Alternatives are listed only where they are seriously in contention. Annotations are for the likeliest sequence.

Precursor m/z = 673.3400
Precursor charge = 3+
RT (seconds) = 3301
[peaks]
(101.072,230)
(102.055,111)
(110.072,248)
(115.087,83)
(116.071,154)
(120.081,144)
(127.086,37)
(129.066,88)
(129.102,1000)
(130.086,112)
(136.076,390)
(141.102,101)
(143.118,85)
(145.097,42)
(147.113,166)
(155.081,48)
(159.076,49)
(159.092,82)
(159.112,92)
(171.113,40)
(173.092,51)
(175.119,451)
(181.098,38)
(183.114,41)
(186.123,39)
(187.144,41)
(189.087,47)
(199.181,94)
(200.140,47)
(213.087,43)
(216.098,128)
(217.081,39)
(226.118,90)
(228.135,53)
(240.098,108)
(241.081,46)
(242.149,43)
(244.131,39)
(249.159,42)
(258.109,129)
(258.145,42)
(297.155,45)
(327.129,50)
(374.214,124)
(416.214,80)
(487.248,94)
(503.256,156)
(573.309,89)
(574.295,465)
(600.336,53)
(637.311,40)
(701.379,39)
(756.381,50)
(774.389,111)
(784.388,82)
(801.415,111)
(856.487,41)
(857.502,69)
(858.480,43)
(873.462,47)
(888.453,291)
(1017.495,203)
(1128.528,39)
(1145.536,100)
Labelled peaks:
175.119: y1
374.214: y3
503.256: y4
574.295: y5
801.415: y7
888.453: y8
1017.495: y9
1145.536: y10
173.092: b2
416.214: b4
487.248: b5
244.131: b5^2+
600.336: b6
774.389: b8
873.462: b9
784.388: y7-NH3
1128.528: y10-NH3
155.081: b2-H2O
756.381: b8-H2O
145.097: a2
101.072: immonium Q
102.055: immonium E
Peptide call: TAKDALSSVQESQVAQ(deam)QAR (0.95)
Modifications: deamidation on Q16 | Calculated mass: 2017.0076 Da | Precursor mass error: -4.7 ppm | Explained intensity: 40% | Source protein: Apolipoprotein C-III (APOC3, P02656) | Measured neutral mass: 2016.998 Da

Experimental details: Sampled organism(s): Homo sapiens. The sample: material: peripheral blood mononuclear cells; treatment: untreated control; extract: cytoplasmic proteins; method: LC-MS/MS, Q Exactive. The enzyme used for digestion was trypsin. Ion dissociation was performed by HCD.